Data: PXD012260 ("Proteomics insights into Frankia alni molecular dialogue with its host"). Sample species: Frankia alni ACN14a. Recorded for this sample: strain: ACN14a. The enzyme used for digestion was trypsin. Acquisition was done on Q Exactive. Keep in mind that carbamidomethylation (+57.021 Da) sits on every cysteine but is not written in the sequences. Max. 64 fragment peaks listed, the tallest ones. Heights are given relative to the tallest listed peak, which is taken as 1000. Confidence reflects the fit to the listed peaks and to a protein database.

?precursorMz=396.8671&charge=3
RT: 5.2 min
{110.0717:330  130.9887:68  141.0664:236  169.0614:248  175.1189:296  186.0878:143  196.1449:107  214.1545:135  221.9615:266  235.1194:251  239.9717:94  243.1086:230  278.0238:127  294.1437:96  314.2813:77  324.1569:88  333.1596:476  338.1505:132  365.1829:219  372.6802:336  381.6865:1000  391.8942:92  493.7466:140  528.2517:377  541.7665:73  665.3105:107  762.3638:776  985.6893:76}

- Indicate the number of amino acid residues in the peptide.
  10 residues in total.

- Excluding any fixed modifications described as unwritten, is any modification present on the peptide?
  No modification to report.

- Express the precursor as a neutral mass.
  Take the m/z, subtract 1.00728, multiply what remains by 3, and you get 1187.579 Da.

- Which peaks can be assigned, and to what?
  y6++	381.6865
y6	762.3638
y5++	333.1596
y4	528.2517
y6-H2O++	372.6802
imm(H)	110.0717
y1	175.1189
int(PH)	235.1194
b2-NH3	169.0614
int(NQ)	243.1086
b2	186.0878
y8-NH3++	493.7466
y5	665.3105
y5-H2O++	324.1569

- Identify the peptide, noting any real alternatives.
  ANQIPHSHER
Conf.: 99%

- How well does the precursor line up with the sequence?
  Error -0.1 ppm vs. calculated m/z 396.8671.